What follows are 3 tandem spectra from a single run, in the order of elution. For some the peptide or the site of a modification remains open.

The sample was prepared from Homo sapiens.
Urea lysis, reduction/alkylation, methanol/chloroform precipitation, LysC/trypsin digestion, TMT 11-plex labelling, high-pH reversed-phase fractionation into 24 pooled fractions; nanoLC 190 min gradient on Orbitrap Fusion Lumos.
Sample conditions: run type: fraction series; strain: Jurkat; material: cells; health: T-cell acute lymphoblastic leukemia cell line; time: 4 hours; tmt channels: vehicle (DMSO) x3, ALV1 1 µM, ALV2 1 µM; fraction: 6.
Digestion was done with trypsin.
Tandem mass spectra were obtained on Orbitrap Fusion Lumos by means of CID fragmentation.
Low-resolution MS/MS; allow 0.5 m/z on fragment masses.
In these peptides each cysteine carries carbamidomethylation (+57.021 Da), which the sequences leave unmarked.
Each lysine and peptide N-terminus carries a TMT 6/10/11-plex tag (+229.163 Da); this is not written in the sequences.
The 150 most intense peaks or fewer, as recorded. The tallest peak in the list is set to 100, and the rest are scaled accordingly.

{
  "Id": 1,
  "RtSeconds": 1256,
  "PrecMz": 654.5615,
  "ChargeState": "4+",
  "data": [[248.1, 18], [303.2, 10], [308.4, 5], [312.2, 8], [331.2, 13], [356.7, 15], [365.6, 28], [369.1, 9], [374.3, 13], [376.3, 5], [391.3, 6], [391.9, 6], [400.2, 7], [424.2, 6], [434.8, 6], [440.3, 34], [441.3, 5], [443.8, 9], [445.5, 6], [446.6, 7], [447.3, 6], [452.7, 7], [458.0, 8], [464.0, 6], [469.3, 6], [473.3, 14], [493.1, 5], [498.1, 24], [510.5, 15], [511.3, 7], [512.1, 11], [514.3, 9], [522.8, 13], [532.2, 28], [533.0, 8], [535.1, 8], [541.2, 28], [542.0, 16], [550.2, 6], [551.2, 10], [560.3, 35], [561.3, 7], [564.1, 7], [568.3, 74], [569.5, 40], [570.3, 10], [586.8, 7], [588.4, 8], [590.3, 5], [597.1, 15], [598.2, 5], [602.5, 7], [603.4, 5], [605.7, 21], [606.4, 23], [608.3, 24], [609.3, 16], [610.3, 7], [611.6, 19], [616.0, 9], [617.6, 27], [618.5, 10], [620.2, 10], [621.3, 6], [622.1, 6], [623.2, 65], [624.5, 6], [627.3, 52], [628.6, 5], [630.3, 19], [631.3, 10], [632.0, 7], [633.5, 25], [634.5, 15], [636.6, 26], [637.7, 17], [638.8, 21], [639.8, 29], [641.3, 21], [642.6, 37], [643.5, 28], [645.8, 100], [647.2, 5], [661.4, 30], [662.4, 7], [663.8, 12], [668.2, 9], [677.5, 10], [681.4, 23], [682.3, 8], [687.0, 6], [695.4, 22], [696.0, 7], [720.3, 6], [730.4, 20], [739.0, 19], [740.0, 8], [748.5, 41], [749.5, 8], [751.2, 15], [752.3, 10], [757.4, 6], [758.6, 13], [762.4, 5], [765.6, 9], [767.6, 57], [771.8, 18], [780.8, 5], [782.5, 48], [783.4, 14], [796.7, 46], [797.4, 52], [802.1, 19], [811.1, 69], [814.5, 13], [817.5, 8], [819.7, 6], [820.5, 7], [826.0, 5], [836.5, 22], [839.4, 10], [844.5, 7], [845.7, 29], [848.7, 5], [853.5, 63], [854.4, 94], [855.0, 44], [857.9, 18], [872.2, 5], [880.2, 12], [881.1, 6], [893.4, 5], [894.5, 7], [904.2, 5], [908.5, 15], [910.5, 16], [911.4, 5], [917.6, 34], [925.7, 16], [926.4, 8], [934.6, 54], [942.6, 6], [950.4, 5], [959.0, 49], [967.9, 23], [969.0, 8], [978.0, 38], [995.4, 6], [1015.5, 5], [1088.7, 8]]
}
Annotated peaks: 854.4: y15(2+) | 568.3: y4 | 811.1: y14(2+) | 853.5: b14(2+) | 767.6: y13(2+) | 934.6: y16(2+) | 627.3: y10(2+) | 782.5: y6 | 796.7: b13(2+) | 748.5: b5 | 978.0: y17(2+) | 560.3: b3 | 440.3: y3 | 917.6: b15(2+) | 661.4: b4 | 681.4: y5 | 967.9: b16(2+) | 695.4: y11(2+) | 739.0: y12(2+) | 910.5: y7 | 908.5: b6 or b15-18(2+) | 783.4: y6+i | 374.3: b2 | 303.2: y2 | 749.5: b5+i | 561.3: b3+i | 662.4: b4+i | 995.4: b7 | 911.4: y7+i | 441.3: y3+i
Best candidate: GSWTSCSSGSHDNIQTIQHQR (very high)
Elemental formula: C104[13C]4H168N35[15N]O38S | Protein match: Rap guanine nucleotide exchange factor 2 (RAPGEF2, Q9Y4G8)

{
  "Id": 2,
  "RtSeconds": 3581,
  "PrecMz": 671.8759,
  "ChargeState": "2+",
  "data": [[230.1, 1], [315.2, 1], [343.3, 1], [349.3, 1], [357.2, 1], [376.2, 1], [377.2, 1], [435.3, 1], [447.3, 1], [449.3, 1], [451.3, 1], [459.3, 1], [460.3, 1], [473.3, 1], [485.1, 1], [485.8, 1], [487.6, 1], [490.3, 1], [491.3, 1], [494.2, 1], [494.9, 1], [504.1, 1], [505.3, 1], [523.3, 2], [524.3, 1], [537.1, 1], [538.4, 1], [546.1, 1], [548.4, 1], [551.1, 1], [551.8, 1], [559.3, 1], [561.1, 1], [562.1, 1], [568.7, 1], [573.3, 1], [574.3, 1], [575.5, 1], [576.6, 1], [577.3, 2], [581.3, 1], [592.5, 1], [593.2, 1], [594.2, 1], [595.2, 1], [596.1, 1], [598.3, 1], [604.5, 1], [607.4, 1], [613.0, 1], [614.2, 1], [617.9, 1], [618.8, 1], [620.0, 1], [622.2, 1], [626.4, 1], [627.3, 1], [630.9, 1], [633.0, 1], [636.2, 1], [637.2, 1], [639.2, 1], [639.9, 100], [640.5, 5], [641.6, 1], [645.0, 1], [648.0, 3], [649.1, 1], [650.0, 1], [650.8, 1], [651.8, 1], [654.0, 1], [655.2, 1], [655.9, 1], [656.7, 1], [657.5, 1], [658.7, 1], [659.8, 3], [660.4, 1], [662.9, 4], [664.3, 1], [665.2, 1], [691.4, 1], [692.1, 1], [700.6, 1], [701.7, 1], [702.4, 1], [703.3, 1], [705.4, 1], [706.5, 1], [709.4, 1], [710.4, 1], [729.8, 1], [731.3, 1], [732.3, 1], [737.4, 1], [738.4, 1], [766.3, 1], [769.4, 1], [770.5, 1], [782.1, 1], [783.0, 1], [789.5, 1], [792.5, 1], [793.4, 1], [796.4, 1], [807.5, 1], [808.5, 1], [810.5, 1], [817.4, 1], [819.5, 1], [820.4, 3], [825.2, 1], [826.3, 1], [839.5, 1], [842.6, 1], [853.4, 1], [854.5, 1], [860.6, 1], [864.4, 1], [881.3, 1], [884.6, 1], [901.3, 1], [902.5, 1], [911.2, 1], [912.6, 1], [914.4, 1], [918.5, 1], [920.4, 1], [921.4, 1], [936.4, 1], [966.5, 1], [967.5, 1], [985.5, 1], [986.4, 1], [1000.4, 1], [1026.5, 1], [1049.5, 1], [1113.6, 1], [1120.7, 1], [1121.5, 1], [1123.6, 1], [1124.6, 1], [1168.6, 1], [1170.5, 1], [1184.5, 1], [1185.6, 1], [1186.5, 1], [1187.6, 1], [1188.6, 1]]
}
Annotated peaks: 662.9: parent-18(2+)
Best candidate: FM(ox)LESNK (moderate)

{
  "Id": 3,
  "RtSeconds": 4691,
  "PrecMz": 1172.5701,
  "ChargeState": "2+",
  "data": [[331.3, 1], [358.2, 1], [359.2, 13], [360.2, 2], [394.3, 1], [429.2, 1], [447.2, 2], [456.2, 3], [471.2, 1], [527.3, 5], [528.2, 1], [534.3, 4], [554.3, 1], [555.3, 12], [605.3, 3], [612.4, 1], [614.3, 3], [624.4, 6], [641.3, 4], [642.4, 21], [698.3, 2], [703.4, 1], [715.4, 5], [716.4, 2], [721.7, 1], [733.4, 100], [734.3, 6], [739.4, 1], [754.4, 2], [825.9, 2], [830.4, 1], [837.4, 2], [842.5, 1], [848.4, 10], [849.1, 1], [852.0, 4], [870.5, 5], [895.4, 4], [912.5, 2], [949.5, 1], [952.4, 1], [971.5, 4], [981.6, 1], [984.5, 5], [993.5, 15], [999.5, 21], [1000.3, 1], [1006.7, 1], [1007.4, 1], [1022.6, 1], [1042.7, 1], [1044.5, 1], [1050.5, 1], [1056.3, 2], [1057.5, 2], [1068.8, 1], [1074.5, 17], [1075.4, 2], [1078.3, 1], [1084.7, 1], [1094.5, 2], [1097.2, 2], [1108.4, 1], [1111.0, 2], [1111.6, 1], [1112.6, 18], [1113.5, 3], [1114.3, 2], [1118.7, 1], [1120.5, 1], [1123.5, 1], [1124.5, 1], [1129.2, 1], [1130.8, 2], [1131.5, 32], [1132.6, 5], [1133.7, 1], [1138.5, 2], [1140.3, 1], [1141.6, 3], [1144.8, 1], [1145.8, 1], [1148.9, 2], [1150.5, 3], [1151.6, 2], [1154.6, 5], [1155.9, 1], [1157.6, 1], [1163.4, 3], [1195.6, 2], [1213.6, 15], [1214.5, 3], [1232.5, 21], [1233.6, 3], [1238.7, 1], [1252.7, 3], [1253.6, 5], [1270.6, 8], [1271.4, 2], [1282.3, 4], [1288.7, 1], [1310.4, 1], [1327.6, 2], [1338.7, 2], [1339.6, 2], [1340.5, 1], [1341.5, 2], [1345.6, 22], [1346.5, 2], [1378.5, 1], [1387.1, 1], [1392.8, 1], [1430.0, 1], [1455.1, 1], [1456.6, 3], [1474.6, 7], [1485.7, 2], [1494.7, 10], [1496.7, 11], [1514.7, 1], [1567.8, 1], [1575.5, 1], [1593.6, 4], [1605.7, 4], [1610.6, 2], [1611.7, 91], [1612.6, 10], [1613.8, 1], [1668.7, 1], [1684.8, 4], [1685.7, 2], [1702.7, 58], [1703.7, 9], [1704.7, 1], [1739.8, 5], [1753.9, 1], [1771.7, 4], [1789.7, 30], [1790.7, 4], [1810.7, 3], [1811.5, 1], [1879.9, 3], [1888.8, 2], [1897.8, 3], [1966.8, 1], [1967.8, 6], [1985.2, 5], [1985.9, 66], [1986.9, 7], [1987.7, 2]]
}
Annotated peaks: 733.4: y9 | 1611.7: b13 | 1985.9: y21 | 1702.7: y18 | 1131.5: y13 | 1789.7: y19 | 1345.6: y15 | 1232.5: y14 | 642.4: b4 | 999.5: b7 | 1112.6: b8 | 1074.5: y12 | 993.5: y21(2+) | 1213.6: b9 | 359.2: b1 | 555.3: b3 | 1496.7: b12 | 848.4: y10 | 1612.6: b13+i | 1703.7: y18+i | 1270.6: b10 | 1474.6: y16 | 1986.9: y21+i | 624.4: b4-18 | 734.3: y9+i | 527.3: a3 | 715.4: y9-18 | 1132.6: y13+i | 1253.6: b10-17 | 1739.8: b15 | 870.5: b6 | 1593.6: b13-18 | 852.0: y18(2+) | 534.3: y6 | 1605.7: y17 | 1771.7: y19-18 | 1790.7: y19+i | 971.5: a7 | 1684.8: y18-18 | 895.4: y19(2+) | 614.3: a4 | 605.3: y7 | 1810.7: b16 | 1456.6: y16-18 | 1897.8: b17 | 1879.9: b17-18 | 456.2: b2 | 1252.7: b10-18 | 1233.6: y14+i | 1327.6: y15-18 | 1057.5: y12-17 | 1888.8: y20 | 1346.5: y15+i | 360.2: y4 | 1195.6: b9-18 | 1075.4: y12+i | 716.4: y9-18+i
Best candidate: EPVSPMELTGPEDGAASSGAGR (very high)
Elemental formula: C94[13C]4H159N26[15N]O37S | Protein match: Lysine-specific demethylase 4B (KDM4B, O94953)